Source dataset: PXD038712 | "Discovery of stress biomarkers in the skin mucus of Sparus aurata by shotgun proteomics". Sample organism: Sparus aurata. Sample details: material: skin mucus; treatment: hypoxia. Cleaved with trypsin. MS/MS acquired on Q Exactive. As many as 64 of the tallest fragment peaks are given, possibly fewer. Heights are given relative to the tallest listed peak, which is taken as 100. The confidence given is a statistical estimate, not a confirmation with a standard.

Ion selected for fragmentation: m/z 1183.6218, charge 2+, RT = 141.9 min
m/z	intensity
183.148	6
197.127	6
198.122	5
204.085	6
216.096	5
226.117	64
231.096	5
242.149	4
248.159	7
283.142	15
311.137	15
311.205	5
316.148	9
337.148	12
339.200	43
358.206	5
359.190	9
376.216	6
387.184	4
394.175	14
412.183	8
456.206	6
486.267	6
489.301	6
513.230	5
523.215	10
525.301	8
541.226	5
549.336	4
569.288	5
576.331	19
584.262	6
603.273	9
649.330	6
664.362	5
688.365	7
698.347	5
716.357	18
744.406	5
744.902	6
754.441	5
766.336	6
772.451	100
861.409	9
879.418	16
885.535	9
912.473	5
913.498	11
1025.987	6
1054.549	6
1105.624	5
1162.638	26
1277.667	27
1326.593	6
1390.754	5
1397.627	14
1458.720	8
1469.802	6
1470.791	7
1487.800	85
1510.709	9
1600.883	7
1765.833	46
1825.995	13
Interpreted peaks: 772.451 y7; 1487.800 y14; 226.117 int. PQ; 339.200 int. PQL; 1277.667 y12; 1162.638 y11; 576.331 y5; 879.418 b7; 311.137 b2; 283.142 a2; 394.175 b3-H2O; 1825.995 y17; 913.498 y17^2; 523.215 b4-H2O; 885.535 y8; 359.190 y3-NH3; 861.409 b7-H2O; 603.273 int. PLN[+0.9840]GGY; 412.183 b3; 525.301 int. PVSLQ; 248.159 y2; 1600.883 y15; 744.902 y14^2 isotope; 1469.802 y14-H2O; 376.216 y3; 489.301 y4; 456.206 int. TEPQ; 197.127 int. PV; 766.336 b6; 198.122 int. PQ-CO; 541.226 b4; 231.096 int. TE; 1105.624 y10; 358.206 y3-H2O; 754.441 y7-H2O; 664.362 int. PQLPLN[+0.9840]; 1390.754 y13; 744.406 y14^2; 513.230 a4; 242.149 int. QL; 549.336 int. PQLPL
Matches:
#1 FYTEPQLPLN[+0.9840]GGYIPVSLQTK [0.99]
Precursor error: +3.6 ppm
Share of listed intensity explained: 75%
Backbone bonds with an ion: 15 of 20
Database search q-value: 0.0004
From protein: Signal transducer and activator of transcription (stat6, A0A671XTV0)
Protein positions: 650-670
Organism: Sparus aurata